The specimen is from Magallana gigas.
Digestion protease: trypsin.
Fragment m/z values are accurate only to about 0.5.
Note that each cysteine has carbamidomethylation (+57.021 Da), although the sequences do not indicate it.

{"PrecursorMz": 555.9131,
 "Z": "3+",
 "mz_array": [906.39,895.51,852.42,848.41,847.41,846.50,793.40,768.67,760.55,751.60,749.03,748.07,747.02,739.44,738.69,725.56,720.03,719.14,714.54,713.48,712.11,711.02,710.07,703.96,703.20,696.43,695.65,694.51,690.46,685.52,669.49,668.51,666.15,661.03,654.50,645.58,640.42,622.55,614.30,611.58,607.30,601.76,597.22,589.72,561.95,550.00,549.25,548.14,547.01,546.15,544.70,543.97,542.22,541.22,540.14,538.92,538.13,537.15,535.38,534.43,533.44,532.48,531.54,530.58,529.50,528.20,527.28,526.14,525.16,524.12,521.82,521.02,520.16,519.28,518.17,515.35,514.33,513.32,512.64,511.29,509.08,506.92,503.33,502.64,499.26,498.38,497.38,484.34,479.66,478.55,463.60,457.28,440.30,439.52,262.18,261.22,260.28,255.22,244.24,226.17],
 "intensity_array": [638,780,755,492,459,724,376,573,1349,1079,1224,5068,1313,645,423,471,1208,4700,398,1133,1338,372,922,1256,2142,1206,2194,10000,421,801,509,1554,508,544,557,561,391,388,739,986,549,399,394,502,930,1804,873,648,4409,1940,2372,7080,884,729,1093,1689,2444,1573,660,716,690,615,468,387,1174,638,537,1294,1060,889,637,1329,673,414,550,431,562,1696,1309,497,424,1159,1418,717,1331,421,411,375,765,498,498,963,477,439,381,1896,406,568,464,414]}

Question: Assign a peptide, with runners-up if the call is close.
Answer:
1. ENDEHWLQTHDNK: confident, 99%

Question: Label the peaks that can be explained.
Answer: 261.22 is y2, 513.32 is y4, 514.33 is y4 isotope, 550.00 is prec-H2O 3+, 614.30 is y5, 694.51 is b11-H2O 2+, 712.11 is y11 2+, 760.55 is b12 2+

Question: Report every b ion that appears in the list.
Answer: b12.

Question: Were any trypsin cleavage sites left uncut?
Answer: No site was missed.

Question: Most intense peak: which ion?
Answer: The ion at m/z 694.51 is b11-H2O 2+, corresponding to the first 11 residues (ENDEHWLQTHD), charge 2+ after loss of water.